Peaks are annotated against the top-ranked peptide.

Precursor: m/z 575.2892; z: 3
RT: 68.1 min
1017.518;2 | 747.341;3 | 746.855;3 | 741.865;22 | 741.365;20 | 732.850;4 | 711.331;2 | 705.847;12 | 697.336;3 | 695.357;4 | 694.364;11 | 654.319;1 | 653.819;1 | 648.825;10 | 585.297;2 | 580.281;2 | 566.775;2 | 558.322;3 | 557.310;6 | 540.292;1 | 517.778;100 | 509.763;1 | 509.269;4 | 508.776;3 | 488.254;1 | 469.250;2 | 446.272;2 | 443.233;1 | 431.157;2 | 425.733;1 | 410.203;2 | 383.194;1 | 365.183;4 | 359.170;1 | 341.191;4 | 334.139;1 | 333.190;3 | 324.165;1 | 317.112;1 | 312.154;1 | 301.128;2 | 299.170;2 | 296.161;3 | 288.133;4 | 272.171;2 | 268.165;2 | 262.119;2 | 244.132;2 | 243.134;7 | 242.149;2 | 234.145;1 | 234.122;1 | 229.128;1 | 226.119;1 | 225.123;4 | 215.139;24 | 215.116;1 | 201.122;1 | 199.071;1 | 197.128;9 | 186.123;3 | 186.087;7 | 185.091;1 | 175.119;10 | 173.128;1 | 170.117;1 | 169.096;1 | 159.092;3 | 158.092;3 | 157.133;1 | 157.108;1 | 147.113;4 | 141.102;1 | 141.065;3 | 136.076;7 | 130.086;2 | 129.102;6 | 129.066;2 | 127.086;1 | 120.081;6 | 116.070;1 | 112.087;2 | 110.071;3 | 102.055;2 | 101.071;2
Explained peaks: 175.119 [y1], 443.233 [y4], 540.292 [y5], 694.364 [y7], 425.733 [y8^2], 469.250 [y9^2], 517.778 [y10^2], 648.825 [y12^2], 705.847 [y13^2], 741.365 [y14^2], 243.134 [b2], 746.855 [b14^2], 157.108 [y1-H2O], 158.092 [y1-NH3], 215.116 [y2-NH3], 580.281 [y6-NH3], 1017.518 [y10-NH3], 508.776 [y10-H2O^2], 509.269 [y10-NH3^2], 566.775 [y11-NH3^2], 697.336 [y13-NH3^2], 732.850 [y14-NH3^2], 225.123 [b2-H2O], 296.161 [b3-H2O], 410.203 [b4-H2O], 102.055 [a1], 215.139 [a2], 185.091 [int. PS], 186.087 [int. AN], 234.122 [int. NF-CO], 262.119 [int. NF], 299.170 [int. LAN], 341.191 [int. PSR], 112.087 [Imm-R-NH3], 120.081 [Imm-F], 741.865 [y14^2 isotope]
Best candidate: ELANFDPSRPGPPNGR
Confidence: almost certain
Mods: none
Molecular formula: C74H114N24O24
Calculated monoisotopic mass: 1722.8438 Da
Matched intensity: 71%
Cleavages seen: 11 of 15
Protein match: Lipolysis-stimulated lipoprotein receptor (Lsr, Q99KG5)
Residues: 354-369
Observed mass: 1722.846 Da
Residues whose order the peaks leave open: E1-L2, F5-D6, P10-G11, P13-N14

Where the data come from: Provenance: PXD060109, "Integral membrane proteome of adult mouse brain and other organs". Organism: Mus musculus. Proteins were digested with trypsin.